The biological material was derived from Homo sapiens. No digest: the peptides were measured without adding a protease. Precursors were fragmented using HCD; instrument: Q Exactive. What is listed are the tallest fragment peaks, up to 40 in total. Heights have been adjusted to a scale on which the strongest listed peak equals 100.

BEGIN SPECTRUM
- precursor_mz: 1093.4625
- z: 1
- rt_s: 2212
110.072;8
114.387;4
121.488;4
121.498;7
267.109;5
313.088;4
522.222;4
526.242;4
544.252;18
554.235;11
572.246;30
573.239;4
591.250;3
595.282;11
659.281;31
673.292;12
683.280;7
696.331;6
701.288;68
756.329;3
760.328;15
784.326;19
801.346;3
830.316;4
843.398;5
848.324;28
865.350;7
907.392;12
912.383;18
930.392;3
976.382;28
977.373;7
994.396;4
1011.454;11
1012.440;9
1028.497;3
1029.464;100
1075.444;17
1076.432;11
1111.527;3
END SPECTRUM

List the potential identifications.
GEFTHEM[Oxidation]QV
ID confidence: 99%

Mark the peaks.
precursor-CH4SO: 1029.464
b6: 701.288
y5: 659.281
b5: 572.246
b8: 976.382
b7: 848.324
b7-CH4SO: 784.326
a5: 544.252
b8-CH4SO: 912.383
precursor-H2O: 1075.444
y6: 760.328
y7: 907.392
a6: 673.292
b5-H2O: 554.235
y5-CH4SO: 595.282
precursor-NH3: 1076.432
imm(H): 110.072
b6-H2O: 683.280
y6-CH4SO: 696.331
y7-CH4SO: 843.398
int HE: 267.109
b7-H2O: 830.316
y4: 522.222

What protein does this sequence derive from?
Polycomb group protein ASXL1 (ASXL1, Q8IXJ9), residues 327 to 335.